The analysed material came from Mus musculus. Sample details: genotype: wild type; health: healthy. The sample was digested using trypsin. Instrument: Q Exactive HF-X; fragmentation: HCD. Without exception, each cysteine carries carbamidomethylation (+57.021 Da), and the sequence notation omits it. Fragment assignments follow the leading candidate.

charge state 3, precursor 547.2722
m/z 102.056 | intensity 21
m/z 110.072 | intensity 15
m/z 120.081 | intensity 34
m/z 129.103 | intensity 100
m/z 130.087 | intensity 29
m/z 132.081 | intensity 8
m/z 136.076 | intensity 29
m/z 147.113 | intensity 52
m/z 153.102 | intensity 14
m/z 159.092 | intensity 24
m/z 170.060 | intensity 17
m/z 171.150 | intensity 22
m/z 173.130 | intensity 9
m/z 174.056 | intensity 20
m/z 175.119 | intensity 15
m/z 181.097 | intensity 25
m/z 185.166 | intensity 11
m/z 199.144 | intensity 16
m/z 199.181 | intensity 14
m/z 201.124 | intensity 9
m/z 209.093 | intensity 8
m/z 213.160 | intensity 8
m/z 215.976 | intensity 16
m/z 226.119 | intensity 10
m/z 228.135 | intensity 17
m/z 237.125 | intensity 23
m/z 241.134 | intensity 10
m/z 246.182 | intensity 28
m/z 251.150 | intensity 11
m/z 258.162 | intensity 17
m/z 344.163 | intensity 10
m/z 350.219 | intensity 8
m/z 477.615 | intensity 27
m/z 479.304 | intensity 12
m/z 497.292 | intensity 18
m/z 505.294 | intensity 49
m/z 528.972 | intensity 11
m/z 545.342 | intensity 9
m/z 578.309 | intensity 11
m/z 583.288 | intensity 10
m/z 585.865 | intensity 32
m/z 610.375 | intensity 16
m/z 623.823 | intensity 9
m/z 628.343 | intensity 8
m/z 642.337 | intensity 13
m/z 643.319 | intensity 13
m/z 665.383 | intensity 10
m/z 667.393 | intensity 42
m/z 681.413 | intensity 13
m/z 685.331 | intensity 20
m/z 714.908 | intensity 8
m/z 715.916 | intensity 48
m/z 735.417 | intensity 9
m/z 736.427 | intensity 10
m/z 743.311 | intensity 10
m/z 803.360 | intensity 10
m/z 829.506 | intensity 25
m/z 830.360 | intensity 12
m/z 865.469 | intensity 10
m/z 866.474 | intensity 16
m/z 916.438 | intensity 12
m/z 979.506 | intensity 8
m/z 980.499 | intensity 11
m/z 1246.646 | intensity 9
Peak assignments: 129.103 (y1-H2O) | 147.113 (y1) | 120.081 (imm. F) | 130.087 (y1-NH3) | 102.056 (imm. E) | 497.292 (b4) | 610.375 (b5) | 110.072 (imm. H) | 681.413 (b6) | 830.360 (y7) | 251.150 (b2) | 583.288 (y5) | 743.311 (y6) | 350.219 (b3)
Putative IDs:
1. HLVFLAESCASFMK - 0.99
Modifications: only the fixed ones
Calculated mass: 1638.7898 Da
Error: +3.0 ppm
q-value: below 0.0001
From protein: FAST kinase domain-containing protein 4 (Tbrg4, Q91YM4)
Position in protein: 181-194
Taxon: Mus musculus
Residues the ladder does not order: H1-L2, A10-M13